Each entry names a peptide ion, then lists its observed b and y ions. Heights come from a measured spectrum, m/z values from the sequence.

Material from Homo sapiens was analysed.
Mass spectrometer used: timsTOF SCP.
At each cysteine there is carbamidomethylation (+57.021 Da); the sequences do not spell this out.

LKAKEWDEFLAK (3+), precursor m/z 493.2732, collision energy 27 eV
218.1499 Th, 56 "y2+";
242.1863 Th, 40 "b2+";
331.2340 Th, 24 "y3+";
478.3024 Th, 72 "y4+";
500.7585 Th, 46 "b8++";
519.2505 Th, 50 "y8++";
570.3610 Th, 47 "b5+";
574.2928 Th, 58 "b9++";
583.2980 Th, 69 "y9++";
607.3450 Th, 53 "y5+";
618.8166 Th, 100 "y10++";
682.8641 Th, 61 "y11++";
722.3719 Th, 41 "y6+";
908.4512 Th, 17 "y7+";
1037.4939 Th, 9 "y8+"

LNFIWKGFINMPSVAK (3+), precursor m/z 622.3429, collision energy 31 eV
375.2027 Th, 89 "b3+";
488.2867 Th, 58 "b4+";
501.3031 Th, 77 "y5+";
532.2839 Th, 55 "y10++";
596.3314 Th, 59 "y11++";
632.3436 Th, 36 "y6+";
689.3710 Th, 62 "y12++";
745.9130 Th, 67 "y13++";
746.3865 Th, 100 "y7+";
819.4473 Th, 44 "y14++";
859.4706 Th, 24 "y8+";
859.4825 Th, 71 "b7+";
1063.5604 Th, 35 "y10+"

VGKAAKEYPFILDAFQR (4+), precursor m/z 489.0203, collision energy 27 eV
303.1775 Th, 46 "y2+";
318.6586 Th, 79 "y5++";
356.2292 Th, 75 "b4+";
375.2007 Th, 89 "y6++";
450.2459 Th, 95 "y3+";
521.2831 Th, 65 "y4+";
546.2979 Th, 73 "b10++";
636.3100 Th, 100 "y5+";
716.8954 Th, 81 "b13++";
749.3940 Th, 76 "y6+";
847.4672 Th, 86 "b8+";
862.4781 Th, 68 "y7+"

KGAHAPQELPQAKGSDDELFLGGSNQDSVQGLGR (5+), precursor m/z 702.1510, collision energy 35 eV
257.1608 Th, 62 "b3+";
394.2197 Th, 37 "b4+";
402.2459 Th, 100 "y4+";
465.2568 Th, 69 "b5+";
466.7511 Th, 35 "b9++";
515.2775 Th, 31 "b10++";
530.3045 Th, 24 "y5+";
537.2703 Th, 34 "y10++";
579.3067 Th, 15 "b11++";
614.8253 Th, 63 "b12++";
629.3729 Th, 21 "y6+";
637.8078 Th, 39 "y13++";
690.3682 Th, 15 "b7+";
716.4050 Th, 63 "y7+";
819.4108 Th, 16 "b8+";
831.4319 Th, 36 "y8+";
930.4478 Th, 32 "b18++";
932.4948 Th, 15 "b9+";
959.4905 Th, 47 "y9+";
986.9898 Th, 21 "b19++";
1029.5476 Th, 37 "b10+";
1060.5240 Th, 34 "b20++";
1157.6062 Th, 15 "b11+"

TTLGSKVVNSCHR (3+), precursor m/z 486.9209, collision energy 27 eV
312.1779 Th, 6 "y2+";
337.1454 Th, 25 "y5++";
386.6796 Th, 39 "y6++";
472.2085 Th, 26 "y3+";
494.2771 Th, 54 "b10++";
500.2613 Th, 34 "y8++";
543.7773 Th, 28 "y9++";
559.2405 Th, 13 "y4+";
572.2880 Th, 100 "y10++";
628.8300 Th, 38 "y11++";
673.2834 Th, 15 "y5+";
679.3539 Th, 27 "y12++";
687.4036 Th, 20 "b7+";
772.3519 Th, 31 "y6+";
786.4720 Th, 5 "b8+";
871.4203 Th, 13 "y7+"

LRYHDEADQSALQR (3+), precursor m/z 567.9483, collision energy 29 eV
270.1924 Th, 21 "b2+";
285.6610 Th, 6 "b4++";
303.1775 Th, 49 "y2+";
343.1745 Th, 76 "b5++";
407.6957 Th, 52 "b6++";
416.2616 Th, 94 "y3+";
433.2558 Th, 32 "b3+";
443.2143 Th, 98 "b7++";
487.2987 Th, 91 "y4+";
500.7278 Th, 94 "b8++";
509.2516 Th, 47 "y9++";
564.7571 Th, 24 "b9++";
570.3147 Th, 54 "b4+";
574.3307 Th, 100 "y5+";
635.2946 Th, 27 "y11++";
685.3416 Th, 25 "b5+";
702.3893 Th, 75 "y6+";
814.3842 Th, 18 "b6+";
817.4163 Th, 29 "y7+";
888.4534 Th, 12 "y8+";
1000.4483 Th, 25 "b8+"

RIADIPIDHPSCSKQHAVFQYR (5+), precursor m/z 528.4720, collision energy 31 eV
270.1924 Th, 13 "b2+";
338.1823 Th, 19 "y2+";
341.2296 Th, 17 "b3+";
456.2565 Th, 100 "b4+";
460.7405 Th, 18 "y7++";
466.2408 Th, 18 "y3+";
564.8116 Th, 15 "b10++";
569.3406 Th, 37 "b5+";
608.3276 Th, 15 "b11++";
613.3093 Th, 49 "y4+";
712.3486 Th, 23 "y11++";
712.3777 Th, 20 "y5+";
755.8646 Th, 16 "y12++";
783.4148 Th, 24 "y6+";
804.3910 Th, 13 "y13++";
894.5043 Th, 4 "b8+";
920.4737 Th, 11 "y7+";
1031.5632 Th, 28 "b9+";
1048.5323 Th, 16 "y8+"

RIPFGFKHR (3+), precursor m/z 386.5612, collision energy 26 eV
270.1924 Th, 54 "b2+";
294.1743 Th, 52 "y4++";
312.1779 Th, 100 "y2+";
322.6850 Th, 48 "y5++";
440.2728 Th, 59 "y3+";
501.2876 Th, 57 "y8++";
514.3137 Th, 31 "b4+";
571.3351 Th, 27 "b5+";
587.3412 Th, 15 "y4+";
644.3627 Th, 40 "y5+";
791.4311 Th, 35 "y6+"

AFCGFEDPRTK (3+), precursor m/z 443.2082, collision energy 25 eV
251.1608 Th, 57 "y4++";
373.1956 Th, 74 "y6++";
446.7298 Th, 44 "y7++";
475.2405 Th, 88 "y8++";
501.3144 Th, 100 "y4+";
555.2559 Th, 22 "y9++";
616.3413 Th, 23 "y5+";
628.7900 Th, 86 "y10++";
745.3839 Th, 42 "y6+";
892.4523 Th, 37 "y7+";
949.4738 Th, 61 "y8+"

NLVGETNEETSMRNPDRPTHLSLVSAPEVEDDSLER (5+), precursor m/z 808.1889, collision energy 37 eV
228.1343 Th, 30 "b2+";
304.1616 Th, 17 "y2+";
327.2027 Th, 31 "b3+";
384.2242 Th, 22 "b4+";
417.2456 Th, 30 "y3+";
481.7249 Th, 58 "y8++";
504.2776 Th, 43 "y4+";
513.2667 Th, 30 "b5+";
546.2462 Th, 36 "y9++";
594.7726 Th, 87 "y10++";
614.3144 Th, 31 "b6+";
619.3046 Th, 40 "y5+";
630.2911 Th, 34 "y11++";
723.3414 Th, 55 "y13++";
728.3574 Th, 24 "b7+";
734.3315 Th, 48 "y6+";
823.3994 Th, 43 "y15++";
863.3741 Th, 100 "y7+";
894.3969 Th, 12 "b16++";
962.4425 Th, 12 "y8+";
1091.4851 Th, 6 "y9+";
1125.5717 Th, 6 "y20++";
1188.5378 Th, 28 "y10+"

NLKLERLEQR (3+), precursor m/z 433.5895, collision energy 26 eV
303.1775 Th, 14 "y2+";
351.2063 Th, 12 "y5++";
356.2292 Th, 18 "b3+";
415.7276 Th, 25 "y6++";
432.2201 Th, 13 "y3+";
472.2696 Th, 58 "y7++";
536.3171 Th, 100 "y8++";
545.3042 Th, 17 "y4+";
562.8248 Th, 14 "b9++";
592.8591 Th, 56 "y9++";
598.3559 Th, 14 "b5+";
830.4479 Th, 12 "y6+"